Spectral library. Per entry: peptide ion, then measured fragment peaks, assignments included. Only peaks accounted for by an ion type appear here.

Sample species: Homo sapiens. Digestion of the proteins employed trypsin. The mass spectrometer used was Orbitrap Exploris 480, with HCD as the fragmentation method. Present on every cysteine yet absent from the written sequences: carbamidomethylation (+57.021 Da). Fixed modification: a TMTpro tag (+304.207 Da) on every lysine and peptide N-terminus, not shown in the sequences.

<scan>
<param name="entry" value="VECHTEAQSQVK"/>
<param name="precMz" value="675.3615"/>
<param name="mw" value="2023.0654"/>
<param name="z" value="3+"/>
<mz>110.071 200.103 216.098 221.103 231.097 239.114 298.096 302.134 305.214 376.287 399.144 404.282 415.711 451.319 457.229 466.234 505.331 521.750 528.187 530.756 533.325 550.387 557.269 566.274 621.299 630.303 661.419 664.814 665.361 678.446 693.355 765.478 802.419 830.414 875.525 876.510 893.536 931.464 964.573 1060.504 1093.616 1131.545 1194.664</mz>
<intensity>100 5 6 3 10 5 7 3 10 7 3 17 31 68 43 43 4 34 3 42 35 40 11 25 4 10 9 8 17 12 70 34 8 13 3 7 7 4 10 6 4 4 3</intensity>
<ion>"immonium H" "int(AQ)" "int(QS)" "int(HT-H2O)" "int(TE)" "int(HT)" "int(CH)" "int(TEA)" "cleaved tag" "a1" "int(CHT)" "b1" "b4(2+)" "y1" "b5-H2O(2+)" "b5(2+)" "a2" "b6-H2O(2+)" "int(ECHT)" "b6(2+)" "b2" "y2" "b7-H2O(2+)" "b7(2+)" "b8-H2O(2+)" "b8(2+)" "y3-NH3" "b9-H2O(2+)" "a3" "y3" "b3" "y4" "a4" "b4" "y5-H2O" "y5-NH3" "y5" "b5" "y6" "b6" "y7" "b7" "y8"</ion>
</scan>
Match probability: 0.99

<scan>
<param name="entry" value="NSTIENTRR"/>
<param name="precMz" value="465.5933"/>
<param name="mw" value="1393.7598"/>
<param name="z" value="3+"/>
<mz>112.087 158.092 175.119 273.659 305.214 419.258 488.280 488.762 506.289 529.284 546.314 579.342 589.328 607.337 658.327 675.357 771.409 872.459 959.490</mz>
<intensity>28 13 100 17 27 18 11 6 17 17 6 6 11 22 32 6 11 9 12</intensity>
<ion>"immonium R-NH3" "y1-NH3" "y1" "y4(2+)" "cleaved tag" "b1" "b2-H2O" "y8(2+)" "b2" "y4-NH3" "y4" "a3" "b3-H2O" "b3" "y5-NH3" "y5" "y6-NH3" "y7-NH3" "y8-NH3"</ion>
</scan>
Match probability: 0.99